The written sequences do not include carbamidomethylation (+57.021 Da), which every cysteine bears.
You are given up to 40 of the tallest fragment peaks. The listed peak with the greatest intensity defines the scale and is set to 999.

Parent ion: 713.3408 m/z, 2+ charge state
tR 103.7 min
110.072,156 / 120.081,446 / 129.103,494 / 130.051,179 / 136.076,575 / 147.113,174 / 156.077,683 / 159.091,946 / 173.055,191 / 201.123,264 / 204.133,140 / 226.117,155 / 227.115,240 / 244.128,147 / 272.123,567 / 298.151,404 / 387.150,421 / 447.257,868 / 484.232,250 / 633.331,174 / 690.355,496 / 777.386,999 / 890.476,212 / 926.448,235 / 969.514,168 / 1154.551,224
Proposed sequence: DGVDLNSIQWAAH
Estimated confidence: 99%
Not ruled out: none found
PTMs: none; Molecular formula: C62H92N18O21; Calculated mass: 1424.6684 Da; Mass error: -1.0 ppm; Explained intensity: 48%; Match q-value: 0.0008; Order not fixed by the main ion series: D1-G2, N6-Q9
Fragment ions:
156.08	y1
227.12	y2
298.15	y3
484.23	y4
926.45	y8
1154.55	y10
173.06	b2
272.12	b3
387.15	b4
244.13	a3
201.12	SI internal
110.07	imm. H
159.09	imm. W

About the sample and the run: Enzymatic digestion was performed using trypsin. The peptide ions were fragmented by HCD; the mass spectrometer was Q Exactive HF.